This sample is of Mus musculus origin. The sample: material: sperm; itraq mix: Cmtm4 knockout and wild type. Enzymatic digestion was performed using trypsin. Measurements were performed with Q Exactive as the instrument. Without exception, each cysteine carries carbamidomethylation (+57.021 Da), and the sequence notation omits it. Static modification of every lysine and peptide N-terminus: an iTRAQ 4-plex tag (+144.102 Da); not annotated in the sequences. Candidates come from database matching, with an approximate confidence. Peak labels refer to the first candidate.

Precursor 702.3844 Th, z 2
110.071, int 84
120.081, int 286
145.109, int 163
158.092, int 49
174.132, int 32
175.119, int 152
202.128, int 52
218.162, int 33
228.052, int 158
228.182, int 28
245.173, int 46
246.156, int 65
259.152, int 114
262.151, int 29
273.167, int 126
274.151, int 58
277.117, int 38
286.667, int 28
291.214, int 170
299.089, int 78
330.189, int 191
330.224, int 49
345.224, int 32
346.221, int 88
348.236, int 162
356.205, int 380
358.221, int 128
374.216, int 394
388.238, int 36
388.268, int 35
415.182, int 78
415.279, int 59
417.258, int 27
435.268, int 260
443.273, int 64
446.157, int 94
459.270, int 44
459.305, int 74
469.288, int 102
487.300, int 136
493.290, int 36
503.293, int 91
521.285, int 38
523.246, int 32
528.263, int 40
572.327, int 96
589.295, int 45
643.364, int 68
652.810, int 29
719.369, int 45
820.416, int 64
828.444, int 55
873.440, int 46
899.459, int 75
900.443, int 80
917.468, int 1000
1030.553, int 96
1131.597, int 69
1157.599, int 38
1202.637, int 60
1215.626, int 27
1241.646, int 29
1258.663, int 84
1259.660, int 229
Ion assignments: 175.12: y(1) +R, 262.15: y(2) +S, 503.29: y(4) +LQ, 719.37: y(6) +SE, 820.42: y(7) +T, 917.47: y(8) +P, 1030.55: y(9) +I, 1131.60: y(10) +T, 1202.64: y(11) +A, 202.13: b(1) +G, 273.17: b(2) +A, 374.22: b(3) +T, 487.30: b(4) +I, 158.09: y(1)-NH3, 899.46: y(8)-H2O, 900.44: y(8)-NH3, 356.21: b(3)-H2O, 469.29: b(4)-H2O, 245.17: a(2), 346.22: a(3), 459.31: a(4), 415.18: int(PTSE), 528.26: int(PTSEL), 145.11: cleaved tag
Top candidate: GATIPTSELQSR
Probability: 99%
Could also be: -
Molecular formula: C56[13C]3H102N17[15N]O21; Mass error: +0.3 ppm; Matched intensity: 52%; Bond coverage: 9 of 11; Source protein: Flavin-containing monooxygenase (Gm4846, B2RWH8); Protein positions: 375-386; Organism: Mus musculus; Precursor neutral mass: 1402.754 Da; Cleavage: one end was not made by the enzyme; Residues the ladder does not order: S7-E8, L9-Q10